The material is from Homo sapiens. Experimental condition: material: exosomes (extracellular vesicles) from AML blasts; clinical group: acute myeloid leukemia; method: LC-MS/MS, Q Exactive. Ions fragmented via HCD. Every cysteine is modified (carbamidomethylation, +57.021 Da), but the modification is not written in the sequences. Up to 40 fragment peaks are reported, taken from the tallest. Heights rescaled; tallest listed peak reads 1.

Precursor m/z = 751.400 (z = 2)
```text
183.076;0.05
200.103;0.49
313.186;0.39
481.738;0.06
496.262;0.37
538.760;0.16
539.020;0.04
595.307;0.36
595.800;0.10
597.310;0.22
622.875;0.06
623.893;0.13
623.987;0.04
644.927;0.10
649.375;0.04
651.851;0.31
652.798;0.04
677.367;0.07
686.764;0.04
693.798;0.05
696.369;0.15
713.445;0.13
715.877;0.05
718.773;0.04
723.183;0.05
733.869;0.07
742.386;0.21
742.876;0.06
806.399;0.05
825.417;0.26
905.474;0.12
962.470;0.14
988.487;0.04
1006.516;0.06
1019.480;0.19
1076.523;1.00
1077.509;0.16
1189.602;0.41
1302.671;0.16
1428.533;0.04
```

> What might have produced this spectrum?
AQIIGGHEVTPHSR (prob. 0.99)

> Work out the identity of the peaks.
1076.523  y10
200.103  b2
1189.602  y11
313.186  b3
496.262  y4
595.307  y11++
651.851  y12++
825.417  y7
597.310  y5
742.386  prec-H2O++
1019.480  y9
1302.671  y12
538.760  y10++
696.369  y6
962.470  y8
905.474  b9
677.367  b7
742.876  prec-NH3++
481.738  y8++
1006.516  b10
806.399  b8
183.076  b2-NH3
715.877  y13++
649.375  a7

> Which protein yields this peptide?
Serine protease 57 (PRSS57, Q6UWY2), residues 32 to 45.

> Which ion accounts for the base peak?
m/z 1076.523 is due to y10, that is, the last 10 residues (GGHEVTPHSR), charge 1+.

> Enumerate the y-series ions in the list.
y4, y5, y6, y7, y8, y9, y10, y11, y12 and y13.